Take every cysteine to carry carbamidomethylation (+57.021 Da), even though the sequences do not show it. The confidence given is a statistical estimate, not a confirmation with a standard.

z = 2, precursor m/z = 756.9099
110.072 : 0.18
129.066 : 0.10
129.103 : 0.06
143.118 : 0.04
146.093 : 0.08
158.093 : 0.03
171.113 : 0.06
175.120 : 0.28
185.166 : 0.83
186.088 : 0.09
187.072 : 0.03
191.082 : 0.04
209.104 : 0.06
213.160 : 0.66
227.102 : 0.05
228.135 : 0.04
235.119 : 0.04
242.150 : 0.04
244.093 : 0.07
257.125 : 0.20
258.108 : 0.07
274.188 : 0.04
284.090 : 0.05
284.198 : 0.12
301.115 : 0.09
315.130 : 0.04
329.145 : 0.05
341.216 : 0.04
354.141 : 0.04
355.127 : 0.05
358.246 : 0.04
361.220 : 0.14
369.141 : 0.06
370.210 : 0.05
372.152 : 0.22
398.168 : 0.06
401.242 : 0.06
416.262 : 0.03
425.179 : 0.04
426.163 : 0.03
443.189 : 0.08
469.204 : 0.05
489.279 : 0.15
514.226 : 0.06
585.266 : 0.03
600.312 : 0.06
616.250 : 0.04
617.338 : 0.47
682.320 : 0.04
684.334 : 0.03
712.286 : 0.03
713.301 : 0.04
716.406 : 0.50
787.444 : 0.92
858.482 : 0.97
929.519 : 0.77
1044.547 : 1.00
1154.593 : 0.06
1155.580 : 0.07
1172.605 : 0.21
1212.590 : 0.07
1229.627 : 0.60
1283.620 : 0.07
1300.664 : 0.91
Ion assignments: 1044.547 = y10, 858.482 = y8, 787.444 = y7, 1300.664 = y13, 185.166 = a2, 929.519 = y9, 213.160 = b2, 1229.627 = y12, 716.406 = y6, 617.338 = y5, 175.120 = y1, 372.152 = int. AGQD, 1172.605 = y11, 257.125 = int. QQ, 489.279 = y4, 361.220 = y3, 284.198 = b3, 129.066 = int. AG, 186.088 = int. GQ, 301.115 = int. GQD, 244.093 = int. QD, 1212.590 = y12-NH3, 258.108 = int. DAA, 1155.580 = y11-NH3, 171.113 = int. VA, 600.312 = y5-NH3, 1154.593 = y11-H2O, 329.145 = int. DAAA, 370.210 = int. AAVQ, 341.216 = b4, 228.135 = int. VQ, 242.150 = int. AAV, 274.188 = y2, 315.130 = int. QDA, 143.118 = int. VA-CO, 158.093 = y1-NH3, 187.072 = int. DA
Interpretation: LVAGQDAAAVQQSVR, 0.99
Calculated mass: 1511.8056 Da | Error: -0.2 ppm | Bond coverage: 13 of 14 | From protein: Succinyl-diaminopimelate desuccinylase (dapE2, A0ABY3YYW8) | Measured neutral mass: 1511.805 Da | Residues whose order the peaks leave open: L1-V2

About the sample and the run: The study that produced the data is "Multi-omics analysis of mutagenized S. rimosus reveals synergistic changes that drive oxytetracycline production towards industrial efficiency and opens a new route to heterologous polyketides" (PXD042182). Species of origin: Streptomyces rimosus subsp. rimosus. The sample: material: cells. The peptides come from proteins digested with trypsin. Spectra from Q Exactive HF. Processing: isotope clusters collapsed and converted to charge 1; other peaks left as measured.